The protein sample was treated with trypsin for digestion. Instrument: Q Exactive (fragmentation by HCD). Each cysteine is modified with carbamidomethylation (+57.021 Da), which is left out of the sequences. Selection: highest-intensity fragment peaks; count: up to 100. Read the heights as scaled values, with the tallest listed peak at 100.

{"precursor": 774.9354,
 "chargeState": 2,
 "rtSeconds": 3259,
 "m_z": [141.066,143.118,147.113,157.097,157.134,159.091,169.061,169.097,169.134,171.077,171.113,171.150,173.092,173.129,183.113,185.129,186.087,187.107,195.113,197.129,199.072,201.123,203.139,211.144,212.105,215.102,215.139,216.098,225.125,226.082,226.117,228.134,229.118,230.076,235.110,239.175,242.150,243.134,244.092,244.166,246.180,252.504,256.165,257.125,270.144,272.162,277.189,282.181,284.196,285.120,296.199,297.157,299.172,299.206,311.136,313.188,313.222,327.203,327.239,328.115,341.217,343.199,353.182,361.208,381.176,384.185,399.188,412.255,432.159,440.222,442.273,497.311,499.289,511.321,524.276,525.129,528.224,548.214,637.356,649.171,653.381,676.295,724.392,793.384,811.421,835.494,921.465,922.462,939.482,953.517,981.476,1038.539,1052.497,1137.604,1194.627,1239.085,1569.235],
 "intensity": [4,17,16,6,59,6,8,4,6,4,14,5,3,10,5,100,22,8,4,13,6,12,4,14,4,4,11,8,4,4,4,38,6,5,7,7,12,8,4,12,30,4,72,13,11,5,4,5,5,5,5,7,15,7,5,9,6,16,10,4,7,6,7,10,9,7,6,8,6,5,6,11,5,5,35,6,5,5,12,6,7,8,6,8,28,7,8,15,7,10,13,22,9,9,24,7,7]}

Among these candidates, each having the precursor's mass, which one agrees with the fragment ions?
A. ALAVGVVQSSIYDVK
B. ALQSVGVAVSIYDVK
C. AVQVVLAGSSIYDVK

A, ALAVGVVQSSIYDVK. How many b and y ions match? 15 for A, 9 for B and 11 for C.

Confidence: 99%
Peak annotations: y1 at 147.113, y2 at 246.180, y3 at 361.208, y4 at 524.276, y5 at 637.356, y6 at 724.392, y7 at 811.421, y8 at 939.482, y9 at 1038.539, y10 at 1137.604, y11 at 1194.627, b2 at 185.129, b3 at 256.165, b5 at 412.255, b6 at 511.321, y3-H2O at 343.199, y8-H2O at 921.465, y8-NH3 at 922.462, a2 at 157.134, internal-AV-CO at 143.118, internal-VG at 157.097, internal-AV at 171.113, internal-SI-CO at 173.129, internal-SI-H2O at 183.113, internal-DV-CO at 187.107, internal-SI at 201.123, internal-DV at 215.102, internal-QS at 216.098, internal-VQ at 228.134, internal-LAV at 284.196, internal-VVQ at 327.203, internal-LAVG at 341.217